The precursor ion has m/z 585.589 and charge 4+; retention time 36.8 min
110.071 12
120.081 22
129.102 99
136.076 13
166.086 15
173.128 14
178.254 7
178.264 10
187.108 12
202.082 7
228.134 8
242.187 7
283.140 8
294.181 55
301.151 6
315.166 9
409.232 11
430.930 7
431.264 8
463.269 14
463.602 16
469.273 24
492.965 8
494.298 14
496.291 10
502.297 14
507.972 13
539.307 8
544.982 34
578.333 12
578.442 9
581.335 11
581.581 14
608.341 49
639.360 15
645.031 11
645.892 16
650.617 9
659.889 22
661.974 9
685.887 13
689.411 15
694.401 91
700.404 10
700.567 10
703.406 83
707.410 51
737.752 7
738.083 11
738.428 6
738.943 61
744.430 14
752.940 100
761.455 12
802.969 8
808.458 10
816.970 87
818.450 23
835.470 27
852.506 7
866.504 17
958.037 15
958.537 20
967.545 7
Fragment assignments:
ion	m/z
y1 +F	166.086
y2 +K	294.181
y4 +SI	494.298
y5 +N	608.341
y6 +V	707.410
y7 +Q	835.470
y20^3+	737.752
b2^2+ +KK	129.102
b12^2+	659.889
b13^2+ +S	703.406
b13^3+	469.273
b14^2+ +V	752.940
b14^3+	502.297
b15^2+ +Q	816.970
b15^3+	544.982
b16^2+ +V	866.504
b18^3+ +NS	645.031
y7-NH3	818.450
y7-H2O^2+	409.232
b13-H2O^2+	694.401
b14-NH3^2+	744.430
b15-NH3^2+	808.458
b18-H2O^2+	958.037
b18-NH3^2+	958.537
p-NH3^4+	581.335
internal SV	187.108
internal NS	202.082
internal VQ	228.134
internal IK	242.187
internal VNS-H2O	283.140
internal VNS	301.151
internal SVQ	315.166
imm. F	120.081
imm. Y	136.076
p-NH3^4+ 13C	581.581
y20^3+ 13C	738.083
Likeliest peptide: KKKRGSYRGGSISVQVNSIKF - 0.99
Modifications: none; Molecular formula: C103H175N33O29; Calculated monoisotopic mass: 2338.3233 Da; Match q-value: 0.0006; Observed mass: 2338.327 Da

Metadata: The sample was obtained from Homo sapiens. The sample: material: brain tumor tissue; clinical group: medulloblastoma; extract: HLA class II immunoprecipitation (Tü39 and L243). Measurement was carried out with no protease digestion. Peptides were fragmented with HCD and the spectra were recorded on Orbitrap Fusion Lumos.